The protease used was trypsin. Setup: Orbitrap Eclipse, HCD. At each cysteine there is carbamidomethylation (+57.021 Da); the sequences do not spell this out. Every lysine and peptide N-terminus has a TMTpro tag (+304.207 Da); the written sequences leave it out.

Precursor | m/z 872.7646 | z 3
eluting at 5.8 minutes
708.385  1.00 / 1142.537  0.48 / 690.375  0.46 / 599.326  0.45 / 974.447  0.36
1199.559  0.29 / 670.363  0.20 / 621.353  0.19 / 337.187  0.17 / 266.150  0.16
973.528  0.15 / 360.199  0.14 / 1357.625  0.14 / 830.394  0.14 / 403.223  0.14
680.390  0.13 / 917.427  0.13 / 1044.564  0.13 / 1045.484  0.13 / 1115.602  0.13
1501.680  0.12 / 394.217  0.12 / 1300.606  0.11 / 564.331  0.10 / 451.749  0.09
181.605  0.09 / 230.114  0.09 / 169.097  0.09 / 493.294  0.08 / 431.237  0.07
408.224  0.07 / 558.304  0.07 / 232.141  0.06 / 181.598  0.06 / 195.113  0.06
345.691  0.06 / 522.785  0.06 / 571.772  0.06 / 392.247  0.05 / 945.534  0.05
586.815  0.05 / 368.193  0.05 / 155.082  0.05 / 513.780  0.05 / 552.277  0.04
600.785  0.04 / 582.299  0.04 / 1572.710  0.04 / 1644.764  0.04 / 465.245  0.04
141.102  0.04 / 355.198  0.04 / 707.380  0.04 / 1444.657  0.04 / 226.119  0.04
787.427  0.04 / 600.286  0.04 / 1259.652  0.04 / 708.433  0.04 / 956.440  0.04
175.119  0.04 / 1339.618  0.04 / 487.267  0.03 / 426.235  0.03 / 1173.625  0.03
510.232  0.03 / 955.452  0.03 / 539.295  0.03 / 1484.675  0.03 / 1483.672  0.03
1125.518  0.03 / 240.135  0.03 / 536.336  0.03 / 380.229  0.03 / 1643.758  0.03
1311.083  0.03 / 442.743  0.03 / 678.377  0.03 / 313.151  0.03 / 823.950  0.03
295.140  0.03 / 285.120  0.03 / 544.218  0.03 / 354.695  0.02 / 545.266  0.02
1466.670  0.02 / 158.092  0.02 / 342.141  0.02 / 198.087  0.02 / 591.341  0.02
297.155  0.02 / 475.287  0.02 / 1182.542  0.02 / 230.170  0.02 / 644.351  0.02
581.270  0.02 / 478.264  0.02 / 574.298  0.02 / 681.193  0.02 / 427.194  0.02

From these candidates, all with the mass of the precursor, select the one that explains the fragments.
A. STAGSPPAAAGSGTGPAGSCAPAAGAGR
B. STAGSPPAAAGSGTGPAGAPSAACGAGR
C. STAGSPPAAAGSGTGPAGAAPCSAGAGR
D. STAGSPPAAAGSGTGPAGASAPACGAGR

STAGSPPAAAGSGTGPAGSCAPAAGAGR, labeled A. Ion types: b and y; matched: 29 for A, 25 for B, 26 for C and 25 for D.

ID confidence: 99%
Identified fragments:
141.102,internal PA-CO
155.082,internal GP
158.092,y1-NH3
169.097,internal PA
175.119,y1
195.113,internal PP
226.119,internal GPA
230.114,internal TAG
232.141,y2
240.135,internal PAA
266.150,internal PPA
297.155,internal PAAG
313.151,internal AGSP
337.187,internal PPAA
360.199,y4
368.193,internal PAAAG
392.247,b1
408.224,internal PPAAA
431.237,y5
465.245,internal PPAAAG
475.287,b2-H2O
493.294,b2
536.336,a3
544.218,internal PAGSCA
564.331,b3
571.772,y13^2+
582.299,y7-NH3
599.326,y7
600.286,y14^2+
600.785,y14^2+ iso1
621.353,b4
670.363,y8
680.390,a5
690.375,b5-H2O
708.385,b5
787.427,b6-H2O
830.394,y9
917.427,y10
945.534,a8
956.440,y11-H2O
973.528,b8
974.447,y11
1044.564,b9
1045.484,y12
1115.602,b10
1125.518,y13-NH3
1142.537,y13
1182.542,y14-NH3
1199.559,y14
1259.652,b12
1300.606,y15
1339.618,y16-H2O
1357.625,y16
1444.657,y17
1483.672,y18-H2O
1484.675,y18-H2O iso1
1501.680,y18
1572.710,y19
1643.758,y20
1644.764,y20 iso1